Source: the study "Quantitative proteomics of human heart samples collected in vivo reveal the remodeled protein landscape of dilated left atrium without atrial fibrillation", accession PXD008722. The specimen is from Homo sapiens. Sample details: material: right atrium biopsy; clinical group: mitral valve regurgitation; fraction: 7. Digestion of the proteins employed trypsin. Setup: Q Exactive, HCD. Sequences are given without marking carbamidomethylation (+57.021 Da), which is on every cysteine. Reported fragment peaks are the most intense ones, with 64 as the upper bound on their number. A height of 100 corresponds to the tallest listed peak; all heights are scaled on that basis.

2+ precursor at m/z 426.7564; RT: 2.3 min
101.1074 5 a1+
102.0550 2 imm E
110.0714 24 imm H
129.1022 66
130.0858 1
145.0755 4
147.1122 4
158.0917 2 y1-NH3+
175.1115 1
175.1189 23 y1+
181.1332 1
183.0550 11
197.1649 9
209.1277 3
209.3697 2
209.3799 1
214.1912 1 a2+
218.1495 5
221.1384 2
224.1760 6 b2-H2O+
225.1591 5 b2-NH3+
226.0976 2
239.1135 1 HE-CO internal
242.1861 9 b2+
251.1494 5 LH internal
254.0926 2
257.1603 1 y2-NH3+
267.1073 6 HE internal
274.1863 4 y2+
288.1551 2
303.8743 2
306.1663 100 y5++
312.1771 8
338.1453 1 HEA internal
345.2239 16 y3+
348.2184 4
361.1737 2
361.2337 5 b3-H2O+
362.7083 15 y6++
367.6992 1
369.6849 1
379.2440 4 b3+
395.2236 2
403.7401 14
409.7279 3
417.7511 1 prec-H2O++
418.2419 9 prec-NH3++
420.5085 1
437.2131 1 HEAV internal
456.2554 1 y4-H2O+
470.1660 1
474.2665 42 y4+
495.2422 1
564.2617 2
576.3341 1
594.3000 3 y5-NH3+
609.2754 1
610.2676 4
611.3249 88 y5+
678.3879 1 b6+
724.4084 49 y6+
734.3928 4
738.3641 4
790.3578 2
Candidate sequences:
1) KLHEAVR, 0.99
Molecular formula: C37H65N13O10
Calculated monoisotopic mass: 851.4977 Da
Bond coverage: 6 of 6
Protein's organism: Homo sapiens
Neutral mass: 851.498 Da